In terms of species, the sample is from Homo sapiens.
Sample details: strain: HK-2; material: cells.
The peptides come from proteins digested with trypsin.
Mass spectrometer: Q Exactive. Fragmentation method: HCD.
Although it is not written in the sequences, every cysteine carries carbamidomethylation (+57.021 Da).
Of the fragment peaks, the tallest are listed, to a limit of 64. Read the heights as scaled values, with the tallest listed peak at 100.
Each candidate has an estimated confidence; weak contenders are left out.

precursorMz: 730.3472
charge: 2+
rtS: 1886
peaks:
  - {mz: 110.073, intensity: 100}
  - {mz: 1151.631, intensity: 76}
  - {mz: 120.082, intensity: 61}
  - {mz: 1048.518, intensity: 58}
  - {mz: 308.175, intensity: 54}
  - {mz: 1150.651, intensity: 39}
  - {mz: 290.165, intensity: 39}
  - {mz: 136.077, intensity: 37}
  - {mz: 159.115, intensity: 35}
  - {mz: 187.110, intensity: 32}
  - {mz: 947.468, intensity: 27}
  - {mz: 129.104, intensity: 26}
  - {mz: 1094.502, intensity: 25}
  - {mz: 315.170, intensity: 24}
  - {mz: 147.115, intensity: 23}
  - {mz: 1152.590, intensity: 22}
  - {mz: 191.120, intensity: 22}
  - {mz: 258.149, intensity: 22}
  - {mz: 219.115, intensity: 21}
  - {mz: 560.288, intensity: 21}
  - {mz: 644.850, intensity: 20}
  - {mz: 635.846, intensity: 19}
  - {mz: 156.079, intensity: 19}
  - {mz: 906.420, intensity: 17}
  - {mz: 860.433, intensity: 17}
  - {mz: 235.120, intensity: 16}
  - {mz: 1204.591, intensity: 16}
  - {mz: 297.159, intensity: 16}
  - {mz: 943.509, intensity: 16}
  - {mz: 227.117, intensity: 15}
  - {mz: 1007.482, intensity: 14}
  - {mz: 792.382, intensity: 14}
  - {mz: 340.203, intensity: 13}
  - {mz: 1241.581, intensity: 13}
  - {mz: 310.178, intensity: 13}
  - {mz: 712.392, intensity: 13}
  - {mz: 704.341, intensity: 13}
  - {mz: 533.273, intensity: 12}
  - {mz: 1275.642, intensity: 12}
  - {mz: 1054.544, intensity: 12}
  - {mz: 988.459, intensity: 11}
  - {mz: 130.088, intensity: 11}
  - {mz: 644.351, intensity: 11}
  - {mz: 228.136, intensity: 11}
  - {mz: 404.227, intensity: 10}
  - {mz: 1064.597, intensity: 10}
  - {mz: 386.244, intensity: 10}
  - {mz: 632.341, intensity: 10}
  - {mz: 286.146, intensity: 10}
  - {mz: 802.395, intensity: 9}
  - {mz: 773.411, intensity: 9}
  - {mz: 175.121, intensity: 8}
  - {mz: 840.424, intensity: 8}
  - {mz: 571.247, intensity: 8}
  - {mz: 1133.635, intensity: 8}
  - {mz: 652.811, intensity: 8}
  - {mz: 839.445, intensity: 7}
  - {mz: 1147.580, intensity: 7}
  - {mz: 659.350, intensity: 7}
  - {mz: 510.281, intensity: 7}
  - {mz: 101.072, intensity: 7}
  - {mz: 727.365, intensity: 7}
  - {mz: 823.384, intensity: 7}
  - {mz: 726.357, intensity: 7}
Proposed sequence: AFFSTNCVEGTAR
Conf.: 0.98
Also possible: none
Error: +16.2 ppm
Bond coverage: 9 of 12
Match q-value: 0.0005
Precursor neutral mass: 1458.680 Da
Order taken from the database: A1-F2, G10-A12
Marked peaks:
| m/z | ion |
|---|---|
| 120.082 | immonium F |
| 175.121 | y1 |
| 191.120 | a2 |
| 219.115 | b2 |
| 404.227 | y4 |
| 533.273 | y5 |
| 632.341 | y6 |
| 792.382 | y7 |
| 906.420 | y8 |
| 1007.482 | y9 |
| 1094.502 | y10 |
| 1241.581 | y11 |